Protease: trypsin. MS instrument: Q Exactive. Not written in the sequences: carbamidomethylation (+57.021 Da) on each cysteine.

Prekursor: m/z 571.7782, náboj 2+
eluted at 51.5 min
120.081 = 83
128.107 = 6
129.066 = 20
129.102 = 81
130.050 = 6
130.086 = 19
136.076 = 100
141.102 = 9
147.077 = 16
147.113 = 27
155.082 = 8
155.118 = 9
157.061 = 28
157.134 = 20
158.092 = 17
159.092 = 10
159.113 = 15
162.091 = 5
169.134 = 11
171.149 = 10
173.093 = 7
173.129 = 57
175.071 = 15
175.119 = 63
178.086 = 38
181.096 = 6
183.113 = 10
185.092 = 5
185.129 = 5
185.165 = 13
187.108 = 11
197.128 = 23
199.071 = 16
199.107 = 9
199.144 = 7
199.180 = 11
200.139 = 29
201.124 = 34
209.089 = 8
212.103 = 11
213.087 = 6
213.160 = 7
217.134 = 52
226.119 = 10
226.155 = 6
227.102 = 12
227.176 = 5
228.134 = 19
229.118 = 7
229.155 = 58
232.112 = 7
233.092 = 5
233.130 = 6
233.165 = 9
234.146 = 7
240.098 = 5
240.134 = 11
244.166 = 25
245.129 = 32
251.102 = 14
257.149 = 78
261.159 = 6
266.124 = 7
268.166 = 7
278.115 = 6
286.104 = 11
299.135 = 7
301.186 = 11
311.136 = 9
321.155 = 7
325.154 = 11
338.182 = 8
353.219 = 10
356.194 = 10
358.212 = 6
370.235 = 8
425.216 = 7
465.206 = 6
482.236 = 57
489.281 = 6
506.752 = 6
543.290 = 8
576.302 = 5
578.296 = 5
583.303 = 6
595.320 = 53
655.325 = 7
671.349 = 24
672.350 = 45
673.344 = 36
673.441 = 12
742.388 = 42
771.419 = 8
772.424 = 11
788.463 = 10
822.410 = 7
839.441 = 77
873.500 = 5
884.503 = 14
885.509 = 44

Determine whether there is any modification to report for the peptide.
No.

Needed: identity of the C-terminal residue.
The residue is arginine (R).

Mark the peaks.
y1+ 175.119, y2+ 338.182, y3+ 425.216, y4+ 482.236, y5+ 595.320, y6+ 742.388, y7+ 839.441, b2+ 175.071, y1-NH3+ 158.092, y2-NH3+ 321.155, y4-NH3+ 465.206, y5-NH3+ 578.296, y7-NH3+ 822.410, b2-H2O+ 157.061, b3-H2O+ 286.104, a2+ 147.077, int PFL 358.212, immonium F 120.081, immonium Y 136.076

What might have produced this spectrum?
SSEPFLGSYR, probability 99%

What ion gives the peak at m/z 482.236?
Ion: y4+. m/z: 482.236. Corresponds to the last 4 residues (GSYR), charge 1+.